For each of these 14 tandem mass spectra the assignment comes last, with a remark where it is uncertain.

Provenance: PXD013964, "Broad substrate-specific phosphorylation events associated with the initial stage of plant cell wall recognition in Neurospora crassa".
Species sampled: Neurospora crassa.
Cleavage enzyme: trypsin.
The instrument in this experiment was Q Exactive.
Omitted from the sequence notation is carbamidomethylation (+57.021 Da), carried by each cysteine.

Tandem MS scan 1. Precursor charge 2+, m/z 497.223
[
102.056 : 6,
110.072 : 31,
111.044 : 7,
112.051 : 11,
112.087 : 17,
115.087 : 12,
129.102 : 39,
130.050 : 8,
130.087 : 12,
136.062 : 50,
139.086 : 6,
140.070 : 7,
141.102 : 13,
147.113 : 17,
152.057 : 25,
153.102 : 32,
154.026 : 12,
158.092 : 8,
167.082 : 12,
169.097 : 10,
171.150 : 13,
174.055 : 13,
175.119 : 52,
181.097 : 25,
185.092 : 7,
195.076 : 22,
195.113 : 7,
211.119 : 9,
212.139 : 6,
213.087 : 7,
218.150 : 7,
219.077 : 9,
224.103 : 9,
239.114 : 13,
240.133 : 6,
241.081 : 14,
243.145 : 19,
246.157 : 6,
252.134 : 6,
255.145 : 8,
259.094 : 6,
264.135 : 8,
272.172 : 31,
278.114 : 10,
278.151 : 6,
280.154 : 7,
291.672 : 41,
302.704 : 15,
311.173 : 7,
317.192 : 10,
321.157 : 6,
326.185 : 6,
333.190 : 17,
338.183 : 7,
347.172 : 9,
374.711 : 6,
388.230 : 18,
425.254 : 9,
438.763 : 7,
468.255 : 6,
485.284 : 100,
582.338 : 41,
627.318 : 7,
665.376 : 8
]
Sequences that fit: {"ETT[Phospho]PPAAAR": "95%"}
Theoretical neutral mass: 992.4328 Da
Share of listed intensity explained: 38%
Backbone bonds with an ion: 6 of 8
Source protein: BRCT domain-containing protein (NCU09503, Q7S1G8)
Position in protein: 921-929
Peak annotations:
mz,ion
485.284,y5
175.119,y1
582.338,y6
291.672,y6^2
243.145,y5^2
388.230,y4
333.190,y7-98^2
112.087,immonium R-17
317.192,y3
158.092,y1-17
665.376,y7-98
213.087,b2-18
311.173,internal PAAA
468.255,y5-17
102.056,a1
240.133,internal PAA
246.157,y2

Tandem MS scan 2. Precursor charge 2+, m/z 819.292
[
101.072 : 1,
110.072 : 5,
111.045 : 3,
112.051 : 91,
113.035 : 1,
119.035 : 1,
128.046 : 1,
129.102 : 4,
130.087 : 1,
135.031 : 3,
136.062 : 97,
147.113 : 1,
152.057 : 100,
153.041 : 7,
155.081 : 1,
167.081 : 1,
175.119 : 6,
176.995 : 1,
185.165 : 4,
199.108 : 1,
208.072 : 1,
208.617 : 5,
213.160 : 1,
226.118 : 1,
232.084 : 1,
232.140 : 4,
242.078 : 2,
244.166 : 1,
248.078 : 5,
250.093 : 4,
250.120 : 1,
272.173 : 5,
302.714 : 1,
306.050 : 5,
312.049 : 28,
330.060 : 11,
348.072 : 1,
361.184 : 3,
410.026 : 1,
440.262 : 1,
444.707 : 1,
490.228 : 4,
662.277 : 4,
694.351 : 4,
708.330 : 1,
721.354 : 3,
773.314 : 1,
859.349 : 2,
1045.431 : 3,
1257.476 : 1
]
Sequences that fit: {"VLS[Phospho]DGES[Phospho]QGDEEGR": "90%"}
Theoretical neutral mass: 1636.5655 Da
Share of listed intensity explained: 8%
Backbone bonds with an ion: 6 of 13
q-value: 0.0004
Source protein: FYVE-domain-containing protein (NCU08360, Q7SGQ5)
Position in protein: 68-81
Peak annotations:
mz,ion
175.119,y1
232.140,y2
662.277,y6
185.165,a2
490.228,y4
1045.431,y10-98
361.184,y3
859.349,y8-98
773.314,y7-17
213.160,b2
101.072,immonium Q

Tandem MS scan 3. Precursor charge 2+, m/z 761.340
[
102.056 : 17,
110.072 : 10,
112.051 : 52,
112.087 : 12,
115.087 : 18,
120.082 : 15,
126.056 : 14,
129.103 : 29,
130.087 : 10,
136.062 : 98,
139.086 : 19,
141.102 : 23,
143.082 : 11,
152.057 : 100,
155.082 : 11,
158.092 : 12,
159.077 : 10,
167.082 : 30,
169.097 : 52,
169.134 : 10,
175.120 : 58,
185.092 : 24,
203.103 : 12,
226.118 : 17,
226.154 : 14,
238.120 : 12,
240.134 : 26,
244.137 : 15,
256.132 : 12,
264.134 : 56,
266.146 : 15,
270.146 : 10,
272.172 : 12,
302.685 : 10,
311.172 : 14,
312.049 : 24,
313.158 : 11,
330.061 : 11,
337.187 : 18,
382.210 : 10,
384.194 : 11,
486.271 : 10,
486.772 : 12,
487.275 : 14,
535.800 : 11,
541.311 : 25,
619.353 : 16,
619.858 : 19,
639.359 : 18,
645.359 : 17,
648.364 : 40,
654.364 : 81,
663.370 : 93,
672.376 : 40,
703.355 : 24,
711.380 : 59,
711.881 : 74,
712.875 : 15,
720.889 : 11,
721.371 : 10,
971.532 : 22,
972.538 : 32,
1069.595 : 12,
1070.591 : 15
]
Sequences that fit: {"RSS[Phospho]ASS[Phospho]VQILASR": "30%", "RSS[Phospho]AS[Phospho]SVQILASR": "20%", "RS[Phospho]SASS[Phospho]VQILASR": "10%", "RS[Phospho]SAS[Phospho]SVQILASR": "5%"}
These differ only in where the modification sits.
Peak annotations, taking the likeliest candidate:
mz,ion
175.120,y1
244.137,b2
112.087,immonium R-17
158.092,y1-17
384.194,b4-98
313.158,b3-98

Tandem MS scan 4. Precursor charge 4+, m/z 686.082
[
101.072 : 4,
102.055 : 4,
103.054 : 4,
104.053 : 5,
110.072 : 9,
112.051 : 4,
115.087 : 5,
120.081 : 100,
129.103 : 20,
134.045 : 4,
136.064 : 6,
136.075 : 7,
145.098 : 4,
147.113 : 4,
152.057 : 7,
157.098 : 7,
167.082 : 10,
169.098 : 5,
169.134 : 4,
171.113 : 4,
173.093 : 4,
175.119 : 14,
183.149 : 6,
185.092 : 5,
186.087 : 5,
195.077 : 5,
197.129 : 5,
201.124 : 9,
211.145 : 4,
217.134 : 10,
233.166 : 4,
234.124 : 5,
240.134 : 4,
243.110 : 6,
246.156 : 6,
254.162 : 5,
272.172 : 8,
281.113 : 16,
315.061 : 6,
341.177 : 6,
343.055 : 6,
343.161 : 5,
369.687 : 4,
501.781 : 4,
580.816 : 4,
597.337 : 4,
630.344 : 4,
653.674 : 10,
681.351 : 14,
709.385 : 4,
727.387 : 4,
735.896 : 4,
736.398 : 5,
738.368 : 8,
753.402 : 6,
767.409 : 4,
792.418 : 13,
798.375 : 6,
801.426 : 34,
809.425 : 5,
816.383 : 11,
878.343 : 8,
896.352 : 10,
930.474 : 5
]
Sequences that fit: {"RET[Phospho]VDTNPFPSSAVASPTTAGRFPR": "65%", "RETVDT[Phospho]NPFPSSAVASPTTAGRFPR": "25%"}
These differ only in where the modification sits.
Source protein: GYF domain-containing protein (NCU09657, Q7S266)
Position in protein: 250-274
Peak annotations, taking the likeliest candidate:
mz,ion
120.081,immonium F
801.426,y16^2
175.119,y1
792.418,y16-18^2
896.352,b7
272.172,y2
878.343,b7-18
798.375,b7-98
343.161,internal PSSA
254.162,y2-18
501.781,y9^2
709.385,y14^2
102.055,immonium E
580.816,y11^2
630.344,y12^2

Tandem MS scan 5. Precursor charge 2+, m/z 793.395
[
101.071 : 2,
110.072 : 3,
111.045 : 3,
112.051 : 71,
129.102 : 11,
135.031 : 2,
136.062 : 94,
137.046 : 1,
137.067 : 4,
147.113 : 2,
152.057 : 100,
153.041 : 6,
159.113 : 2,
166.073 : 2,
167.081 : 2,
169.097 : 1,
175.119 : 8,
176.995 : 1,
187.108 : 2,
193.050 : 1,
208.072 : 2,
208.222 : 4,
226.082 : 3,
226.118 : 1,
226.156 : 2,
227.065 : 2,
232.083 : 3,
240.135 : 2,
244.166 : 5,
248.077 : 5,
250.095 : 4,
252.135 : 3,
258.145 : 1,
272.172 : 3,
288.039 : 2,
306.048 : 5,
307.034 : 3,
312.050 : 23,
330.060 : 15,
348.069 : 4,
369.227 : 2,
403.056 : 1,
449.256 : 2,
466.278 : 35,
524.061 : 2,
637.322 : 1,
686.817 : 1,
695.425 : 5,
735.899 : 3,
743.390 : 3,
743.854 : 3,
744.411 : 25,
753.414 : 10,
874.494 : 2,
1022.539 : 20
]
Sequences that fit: {"SVASQNRPVT[Phospho]PPPR": "98%"}
Theoretical neutral mass: 1584.7774 Da
Share of listed intensity explained: 20%
Backbone bonds with an ion: 6 of 13
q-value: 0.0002
Source protein: AMI1 protein (eat-3, Q7SDY4)
Position in protein: 716-729
Peak annotations:
mz,ion
466.278,y4
744.411,precursor-98^2
1022.539,b10-98
175.119,y1
272.172,y2
369.227,y3
187.108,b2
159.113,a2
240.135,b3-18
101.071,immonium Q
449.256,y4-17
169.097,b2-18
258.145,b3

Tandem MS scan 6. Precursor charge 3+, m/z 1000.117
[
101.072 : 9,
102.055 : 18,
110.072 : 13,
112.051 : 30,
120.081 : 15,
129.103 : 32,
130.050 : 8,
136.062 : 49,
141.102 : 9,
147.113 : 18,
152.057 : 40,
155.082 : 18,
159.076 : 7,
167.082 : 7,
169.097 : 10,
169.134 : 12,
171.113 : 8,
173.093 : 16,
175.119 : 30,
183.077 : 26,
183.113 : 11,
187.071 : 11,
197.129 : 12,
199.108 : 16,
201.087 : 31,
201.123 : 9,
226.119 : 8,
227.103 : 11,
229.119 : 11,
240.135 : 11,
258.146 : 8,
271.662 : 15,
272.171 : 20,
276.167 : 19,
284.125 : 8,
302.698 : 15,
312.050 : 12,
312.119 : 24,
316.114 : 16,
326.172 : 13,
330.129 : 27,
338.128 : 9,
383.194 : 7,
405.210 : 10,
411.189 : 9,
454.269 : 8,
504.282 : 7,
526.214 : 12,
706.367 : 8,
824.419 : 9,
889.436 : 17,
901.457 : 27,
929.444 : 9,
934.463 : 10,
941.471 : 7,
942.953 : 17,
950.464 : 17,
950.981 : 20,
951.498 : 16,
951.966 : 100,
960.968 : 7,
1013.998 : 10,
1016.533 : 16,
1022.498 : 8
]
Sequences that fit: {"EAEVDAELPVEKTDVQEES[Phospho]TSQVETR": "50%", "EAEVDAELPVEKTDVQEESTS[Phospho]QVETR": "20%", "EAEVDAELPVEKTDVQEEST[Phospho]SQVETR": "15%"}
These differ only in where the modification sits.
Source protein: AMP-activated protein kinase glycogen-binding domain-containing protein (NCU06247, Q7SBR0)
Position in protein: 302-327
Peak annotations, taking the likeliest candidate:
mz,ion
201.087,b2
175.119,y1
330.129,b3
183.077,b2-18
312.119,b3-18
276.167,y2
102.055,a1
889.436,y8-98
316.114,internal DAE
173.093,a2
326.172,internal PVE
526.214,b5-18
405.210,y3
411.189,b4-18
101.072,immonium Q
454.269,internal PVEK
1022.498,y18-98^2
504.282,y4

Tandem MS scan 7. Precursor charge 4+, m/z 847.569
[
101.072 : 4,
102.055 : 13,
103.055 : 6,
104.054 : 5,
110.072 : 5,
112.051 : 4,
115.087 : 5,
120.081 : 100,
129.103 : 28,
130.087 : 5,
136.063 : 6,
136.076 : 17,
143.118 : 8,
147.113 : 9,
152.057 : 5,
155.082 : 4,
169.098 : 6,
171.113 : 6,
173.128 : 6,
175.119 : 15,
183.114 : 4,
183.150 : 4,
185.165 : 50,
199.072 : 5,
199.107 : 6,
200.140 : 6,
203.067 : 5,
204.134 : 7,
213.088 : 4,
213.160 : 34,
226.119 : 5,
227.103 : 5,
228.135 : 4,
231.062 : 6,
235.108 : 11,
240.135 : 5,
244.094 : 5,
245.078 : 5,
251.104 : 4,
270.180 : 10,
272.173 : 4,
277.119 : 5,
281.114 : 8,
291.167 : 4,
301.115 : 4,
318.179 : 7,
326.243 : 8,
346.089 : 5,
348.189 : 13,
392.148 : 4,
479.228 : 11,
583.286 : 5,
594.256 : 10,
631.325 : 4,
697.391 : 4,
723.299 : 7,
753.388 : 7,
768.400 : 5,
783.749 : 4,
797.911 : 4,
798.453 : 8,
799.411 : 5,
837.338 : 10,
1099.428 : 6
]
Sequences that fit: {"VILAGGADVDDDS[Phospho]EDDDDDFEDFNEDMGGSK": "90%"}
Theoretical neutral mass: 3386.2453 Da
Share of listed intensity explained: 60%
Backbone bonds with an ion: 11 of 30
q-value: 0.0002
Source protein: U3 small nucleolar RNA-associated protein 11 (NCU03133, Q7SDV7)
Position in protein: 133-163
Peak annotations:
mz,ion
120.081,immonium F
185.165,a2
213.160,b2
129.103,y1-18
102.055,immonium E
348.189,y4
479.228,y5
837.338,y8
594.256,y6
147.113,y1
326.243,b3
723.299,y7
231.062,internal DD
1099.428,y10
130.087,y1-17
245.078,internal ED
346.089,internal DDD
277.119,internal FE
104.054,immonium M
244.094,internal NE
203.067,internal DD-28
301.115,internal GGAD
291.167,y3
697.391,b8
392.148,internal DFE

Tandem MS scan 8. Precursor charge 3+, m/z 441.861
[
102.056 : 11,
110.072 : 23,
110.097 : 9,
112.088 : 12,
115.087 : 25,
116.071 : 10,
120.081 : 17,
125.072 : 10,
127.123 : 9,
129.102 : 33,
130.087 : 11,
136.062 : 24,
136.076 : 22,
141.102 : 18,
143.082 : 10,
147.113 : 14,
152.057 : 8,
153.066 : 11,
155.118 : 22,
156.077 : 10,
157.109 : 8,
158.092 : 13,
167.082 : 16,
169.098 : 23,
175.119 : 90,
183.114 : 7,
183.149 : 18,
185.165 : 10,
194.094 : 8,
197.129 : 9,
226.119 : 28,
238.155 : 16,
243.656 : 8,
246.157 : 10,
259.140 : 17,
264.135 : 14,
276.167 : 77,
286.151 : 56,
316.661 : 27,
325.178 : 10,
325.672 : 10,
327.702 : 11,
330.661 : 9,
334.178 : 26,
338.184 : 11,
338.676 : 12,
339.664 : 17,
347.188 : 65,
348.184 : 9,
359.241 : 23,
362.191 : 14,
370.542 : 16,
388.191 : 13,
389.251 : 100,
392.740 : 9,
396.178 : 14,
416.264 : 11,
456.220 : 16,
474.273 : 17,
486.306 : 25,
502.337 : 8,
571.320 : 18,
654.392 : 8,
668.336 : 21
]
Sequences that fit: {"RES[Phospho]TT[Phospho]SLITR": "20%", "REST[Phospho]T[Phospho]SLITR": "20%", "RESTT[Phospho]S[Phospho]LITR": "20%", "RES[Phospho]TTS[Phospho]LITR": "20%"}
These differ only in where the modification sits.
Peak annotations, taking the likeliest candidate:
mz,ion
389.251,y3
175.119,y1
276.167,y2
286.151,b2
259.140,y2-17
456.220,b4-98
158.092,y1-17
112.088,immonium R-17
102.056,immonium E
502.337,y4
157.109,y1-18

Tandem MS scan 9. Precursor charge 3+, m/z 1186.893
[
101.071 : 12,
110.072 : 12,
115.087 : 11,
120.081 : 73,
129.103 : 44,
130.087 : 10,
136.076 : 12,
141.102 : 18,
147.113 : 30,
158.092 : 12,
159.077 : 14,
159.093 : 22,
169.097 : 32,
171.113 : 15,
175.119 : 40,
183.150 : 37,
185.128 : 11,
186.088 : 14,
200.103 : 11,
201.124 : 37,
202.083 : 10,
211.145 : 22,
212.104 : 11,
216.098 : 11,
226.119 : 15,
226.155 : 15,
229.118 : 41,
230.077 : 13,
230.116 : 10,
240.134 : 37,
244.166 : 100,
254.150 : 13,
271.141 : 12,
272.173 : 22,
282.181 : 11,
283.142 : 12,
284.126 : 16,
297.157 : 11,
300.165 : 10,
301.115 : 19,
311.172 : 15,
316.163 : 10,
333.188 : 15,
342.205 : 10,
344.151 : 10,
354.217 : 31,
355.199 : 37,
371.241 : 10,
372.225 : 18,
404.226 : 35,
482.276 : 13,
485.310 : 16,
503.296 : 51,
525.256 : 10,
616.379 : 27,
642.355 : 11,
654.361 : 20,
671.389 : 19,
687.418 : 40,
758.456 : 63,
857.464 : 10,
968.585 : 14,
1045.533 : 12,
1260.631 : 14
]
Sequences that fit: {"S[Phospho]VDLTRPSMESGFVANDIDLASQSTWWLQPK": "85%"}
Theoretical neutral mass: 3557.6538 Da
Share of listed intensity explained: 40%
Backbone bonds with an ion: 7 of 30
Source protein: SH3 domain-containing protein (NCU07012, Q7S8D4)
Position in protein: 932-962
Peak annotations:
mz,ion
244.166,y2
120.081,immonium F
129.103,y1-18
355.199,y3-17
169.097,b2-98
354.217,y3-18
147.113,y1
159.093,immonium W
654.361,b6-98
671.389,y5
301.115,internal AND
372.225,y3
485.310,y4
284.126,b3-98
226.155,y2-18
1260.631,y10
101.071,immonium Q
371.241,internal LTR
342.205,internal IDL
130.087,y1-17
857.464,y6

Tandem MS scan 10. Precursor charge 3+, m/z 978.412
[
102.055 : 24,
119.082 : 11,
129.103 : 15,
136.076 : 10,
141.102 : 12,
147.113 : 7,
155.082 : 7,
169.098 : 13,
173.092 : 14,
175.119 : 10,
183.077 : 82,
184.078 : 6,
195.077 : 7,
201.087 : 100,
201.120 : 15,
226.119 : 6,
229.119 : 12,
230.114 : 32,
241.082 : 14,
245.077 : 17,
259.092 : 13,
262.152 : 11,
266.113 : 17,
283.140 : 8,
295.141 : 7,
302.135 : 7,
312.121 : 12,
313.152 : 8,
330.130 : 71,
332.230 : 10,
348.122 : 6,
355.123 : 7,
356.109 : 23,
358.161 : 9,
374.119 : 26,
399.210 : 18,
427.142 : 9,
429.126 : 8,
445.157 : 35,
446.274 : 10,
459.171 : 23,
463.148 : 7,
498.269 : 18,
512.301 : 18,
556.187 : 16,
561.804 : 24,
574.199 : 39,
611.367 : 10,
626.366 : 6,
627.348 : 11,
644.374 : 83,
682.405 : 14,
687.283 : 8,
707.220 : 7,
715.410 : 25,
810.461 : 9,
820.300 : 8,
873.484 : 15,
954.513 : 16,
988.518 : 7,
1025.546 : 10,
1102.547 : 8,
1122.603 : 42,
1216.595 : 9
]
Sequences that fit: {"[Acetyl]-SAEEDLIDYS[Phospho]DDELNNDSAAPTNGKK": "75%", "[Acetyl]-SAEEDLIDY[Phospho]SDDELNNDSAAPTNGKK": "20%"}
These differ only in where the modification sits.
Source protein: ATP-dependent RNA helicase SUB2 (NCU09076, Q7RW10)
Position in protein: 2-27
Peak annotations, taking the likeliest candidate:
mz,ion
201.087,b2
644.374,y6
183.077,b2-18
330.130,b3
574.199,b5
445.157,internal AEED
230.114,internal SAA
374.119,internal EED
715.410,y7
102.055,a1
356.109,internal EED-18
459.171,b4
498.269,internal PTNGK
245.077,internal ED
556.187,b5-18
873.484,y9
129.103,y1-18
173.092,a2
241.082,internal EE-18
169.098,internal AP
259.092,internal EE
229.119,internal DL
312.121,b3-18
141.102,internal AP-28
627.348,y6-17
446.274,y4
332.230,y3
136.076,immonium Y
358.161,internal EDL
1216.595,y12
687.283,b6
313.152,internal PTN
1102.547,y11
147.113,y1
302.135,a3
295.141,internal PTN-18
184.078,b2-18+i
626.366,y6-18

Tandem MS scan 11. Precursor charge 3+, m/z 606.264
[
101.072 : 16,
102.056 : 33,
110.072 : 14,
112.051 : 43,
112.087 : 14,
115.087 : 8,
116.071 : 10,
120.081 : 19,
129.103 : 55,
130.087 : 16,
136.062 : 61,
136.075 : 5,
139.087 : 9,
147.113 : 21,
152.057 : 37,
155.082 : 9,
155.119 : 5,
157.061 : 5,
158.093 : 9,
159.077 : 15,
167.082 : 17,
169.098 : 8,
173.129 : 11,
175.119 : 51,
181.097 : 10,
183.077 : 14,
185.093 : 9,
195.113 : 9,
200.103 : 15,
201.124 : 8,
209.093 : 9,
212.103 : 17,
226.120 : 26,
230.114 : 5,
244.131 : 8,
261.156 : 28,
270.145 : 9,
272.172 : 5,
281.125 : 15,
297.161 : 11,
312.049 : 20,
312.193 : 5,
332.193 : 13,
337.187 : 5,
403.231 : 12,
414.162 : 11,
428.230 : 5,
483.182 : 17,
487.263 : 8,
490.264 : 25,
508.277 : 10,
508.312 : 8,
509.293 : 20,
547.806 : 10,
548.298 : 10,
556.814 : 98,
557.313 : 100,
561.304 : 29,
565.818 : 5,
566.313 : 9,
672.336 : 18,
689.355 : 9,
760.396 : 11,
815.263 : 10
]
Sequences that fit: {"FSS[Phospho]PNSDLEAQASAANK": "70%", "FS[Phospho]SPNSDLEAQASAANK": "20%", "FSSPNS[Phospho]DLEAQASAANK": "10%"}
These differ only in where the modification sits.
Source protein: SNARE complex subunit (NCU01575, Q1K4W8)
Position in protein: 142-158
Peak annotations, taking the likeliest candidate:
mz,ion
129.103,y1-18
102.056,immonium E
561.304,y6
261.156,y2
490.264,y5
147.113,y1
120.081,immonium F
672.336,y7-17
101.072,immonium Q
130.087,y1-17
332.193,y3
403.231,y4
760.396,y8
815.263,b7
689.355,y7
244.131,y2-17

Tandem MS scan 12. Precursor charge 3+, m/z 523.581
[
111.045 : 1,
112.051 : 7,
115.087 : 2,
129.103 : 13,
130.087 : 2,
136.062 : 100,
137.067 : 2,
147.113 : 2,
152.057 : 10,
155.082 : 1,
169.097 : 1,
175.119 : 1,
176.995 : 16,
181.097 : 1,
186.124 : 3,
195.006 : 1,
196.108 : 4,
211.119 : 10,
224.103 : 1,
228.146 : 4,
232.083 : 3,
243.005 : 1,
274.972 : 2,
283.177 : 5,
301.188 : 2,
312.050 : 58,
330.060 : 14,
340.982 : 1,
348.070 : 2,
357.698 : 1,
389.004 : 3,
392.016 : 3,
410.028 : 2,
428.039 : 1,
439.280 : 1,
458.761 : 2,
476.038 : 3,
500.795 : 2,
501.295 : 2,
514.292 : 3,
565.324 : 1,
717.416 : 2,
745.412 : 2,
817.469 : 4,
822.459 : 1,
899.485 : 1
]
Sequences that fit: {"KATEEPTS[Phospho]PSSAKR": "45%", "KATEEPTSPSS[Phospho]AKR": "5%", "KATEEPTSPS[Phospho]SAKR": "5%"}
These differ only in where the modification sits.
Peak annotations, taking the likeliest candidate:
mz,ion
283.177,b3-18
301.188,b3
175.119,y1
357.698,y7-98^2

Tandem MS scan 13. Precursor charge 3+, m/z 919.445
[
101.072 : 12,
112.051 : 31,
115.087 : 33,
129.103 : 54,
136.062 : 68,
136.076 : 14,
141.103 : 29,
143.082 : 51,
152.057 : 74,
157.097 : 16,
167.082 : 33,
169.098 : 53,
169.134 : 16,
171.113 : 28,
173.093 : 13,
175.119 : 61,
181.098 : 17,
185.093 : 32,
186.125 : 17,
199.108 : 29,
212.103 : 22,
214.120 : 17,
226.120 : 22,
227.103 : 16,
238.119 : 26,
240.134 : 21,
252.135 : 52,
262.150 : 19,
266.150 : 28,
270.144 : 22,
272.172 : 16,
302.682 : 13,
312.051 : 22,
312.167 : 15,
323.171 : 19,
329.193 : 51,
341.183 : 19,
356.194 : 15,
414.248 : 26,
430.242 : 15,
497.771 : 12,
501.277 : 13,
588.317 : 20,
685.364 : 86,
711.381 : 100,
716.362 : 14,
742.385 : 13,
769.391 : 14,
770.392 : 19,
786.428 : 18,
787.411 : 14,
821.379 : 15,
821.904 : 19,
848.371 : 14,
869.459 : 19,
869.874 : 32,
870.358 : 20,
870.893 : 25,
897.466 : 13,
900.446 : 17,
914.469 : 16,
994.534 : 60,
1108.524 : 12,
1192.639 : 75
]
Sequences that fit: {"AGTGDSKVTT[Phospho]PEPATAPTPSVPAEAPAR": "55%", "AGTGDSKVT[Phospho]TPEPATAPTPSVPAEAPAR": "20%", "AGTGDSKVTTPEPAT[Phospho]APTPSVPAEAPAR": "5%"}
These differ only in where the modification sits.
Source protein: Exocyst complex component Sec3 (NCU09869, V5IM27)
Position in protein: 355-382
Peak annotations, taking the likeliest candidate:
mz,ion
711.381,y7
1192.639,y12
175.119,y1
994.534,y10
252.135,internal PAT-18
414.248,y4
212.103,b3-18
270.144,internal PAT
240.134,internal APA
341.183,internal PATA
900.446,b10-98
356.194,y7^2
716.362,b8
101.072,a2
497.771,y10^2

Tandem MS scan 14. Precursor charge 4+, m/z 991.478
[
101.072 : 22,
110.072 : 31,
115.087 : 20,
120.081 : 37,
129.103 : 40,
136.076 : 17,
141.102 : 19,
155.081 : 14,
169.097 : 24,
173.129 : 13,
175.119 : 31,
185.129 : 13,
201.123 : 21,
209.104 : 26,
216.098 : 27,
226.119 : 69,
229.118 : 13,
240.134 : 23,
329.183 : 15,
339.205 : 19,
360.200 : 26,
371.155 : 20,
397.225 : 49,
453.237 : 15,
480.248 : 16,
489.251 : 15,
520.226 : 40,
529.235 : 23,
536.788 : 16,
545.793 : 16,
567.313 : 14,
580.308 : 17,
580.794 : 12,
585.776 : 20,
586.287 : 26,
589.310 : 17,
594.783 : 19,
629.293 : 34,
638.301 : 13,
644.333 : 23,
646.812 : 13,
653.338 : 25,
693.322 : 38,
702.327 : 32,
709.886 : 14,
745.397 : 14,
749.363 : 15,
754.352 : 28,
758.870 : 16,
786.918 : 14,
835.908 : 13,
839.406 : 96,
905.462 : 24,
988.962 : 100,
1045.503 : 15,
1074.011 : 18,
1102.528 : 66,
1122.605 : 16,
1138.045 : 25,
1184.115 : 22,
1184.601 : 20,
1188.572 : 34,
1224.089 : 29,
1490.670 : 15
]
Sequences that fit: {"AHNRLS[Phospho]NTTLSQIATAGGLPSDAVPNEFDRYPEQGR": "50%", "AHNRLSNT[Phospho]TLSQIATAGGLPSDAVPNEFDRYPEQGR": "25%", "AHNRLSNTT[Phospho]LSQIATAGGLPSDAVPNEFDRYPEQGR": "15%", "AHNRLSNTTLS[Phospho]QIATAGGLPSDAVPNEFDRYPEQGR": "10%"}
These differ only in where the modification sits.
Source protein: PH domain-containing protein (NCU02750, Q7SGA0)
Position in protein: 692-727
Peak annotations, taking the likeliest candidate:
mz,ion
988.962,y17^2
839.406,y14^2
1102.528,y20^2
693.322,b12-18^2
120.081,immonium F
629.293,b11-18^2
702.327,b12^2
175.119,y1
110.072,immonium H
1224.089,y23^2
754.352,y12^2
216.098,internal NT
360.200,y3
209.104,b2
653.338,b12-98^2
1138.045,y21^2
905.462,y7
529.235,b9-18^2
101.072,immonium Q
201.123,internal LS
585.776,b10-18^2
371.155,internal PSDA
594.783,b10^2
1074.011,y19^2
136.076,immonium Y
589.310,b11-98^2
545.793,b10-98^2
758.870,b13^2
749.363,y6
1490.670,y12-17
1045.503,y18^2
453.237,y7^2
329.183,internal LSQ
745.397,b14-98^2
709.886,b13-98^2
173.129,internal LS-28
835.908,b15-18^2
185.129,internal IA
638.301,b11^2